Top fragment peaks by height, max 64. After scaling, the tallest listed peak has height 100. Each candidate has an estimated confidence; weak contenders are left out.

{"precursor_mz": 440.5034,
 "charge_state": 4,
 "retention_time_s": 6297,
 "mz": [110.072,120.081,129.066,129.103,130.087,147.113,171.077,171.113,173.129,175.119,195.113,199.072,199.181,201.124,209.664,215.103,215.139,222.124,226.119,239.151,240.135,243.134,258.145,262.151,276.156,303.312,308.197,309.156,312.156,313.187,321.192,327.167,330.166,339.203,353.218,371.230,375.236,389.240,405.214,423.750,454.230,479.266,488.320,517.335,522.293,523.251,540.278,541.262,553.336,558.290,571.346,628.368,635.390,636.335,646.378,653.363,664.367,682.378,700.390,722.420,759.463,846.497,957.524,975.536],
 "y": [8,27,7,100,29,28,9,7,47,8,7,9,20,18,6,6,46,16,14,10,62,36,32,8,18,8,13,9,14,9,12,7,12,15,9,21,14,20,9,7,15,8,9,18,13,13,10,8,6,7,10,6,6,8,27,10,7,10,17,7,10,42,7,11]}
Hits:
1. QKVDSLLESLEKIEK (confidence 99%)
Chemical formula: C77H135N19O27
Mass error: +4.0 ppm
Bond coverage: 9 of 14
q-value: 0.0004
From protein: Heterogeneous nuclear ribonucleoproteins C1/C2 (Hnrnpc, Q9Z204)
Location: 206-220
Observed mass: 1757.984 Da
Residues the ladder does not order: Q1-S5
Matched peaks:
- y1-H2O+, 129.103
- b2-NH3+, 240.135
- int(SL-CO), 173.129
- int(LE-CO), 215.139
- y7+, 846.497
- int(LE), 243.134
- y2-H2O+, 258.145
- y1-NH3+, 130.087
- y1+, 147.113
- y5+, 646.378
- y3-H2O+, 371.230
- y3+, 389.240
- y4+, 517.335
- y2+, 276.156
- int(SL), 201.124
- b4-NH3+, 454.230
- b3-NH3+, 339.203
- int(LES-H2O), 312.156
- int(LES), 330.166
- y8+, 975.536
- b5-H2O+, 540.278
- y6+, 759.463
- b2-H2O+, 239.151
- b6-H2O+, 653.363
- b5-NH3+, 541.262
- y8-H2O++, 479.266
- b5+, 558.290
- y7++, 423.750
- y8-H2O+, 957.524
- int(VD), 215.103
- y5-H2O+, 628.368

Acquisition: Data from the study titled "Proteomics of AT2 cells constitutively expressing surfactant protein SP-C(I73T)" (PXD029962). The analysed material came from Mus musculus. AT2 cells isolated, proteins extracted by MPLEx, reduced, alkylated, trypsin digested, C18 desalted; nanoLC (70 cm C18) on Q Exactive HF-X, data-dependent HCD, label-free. Sample details: strain: C57BL/6J; material: isolated lung alveolar type 2 cells; genotype: wild type (WT/CreERT). Digested with trypsin. The fragmentation method was HCD.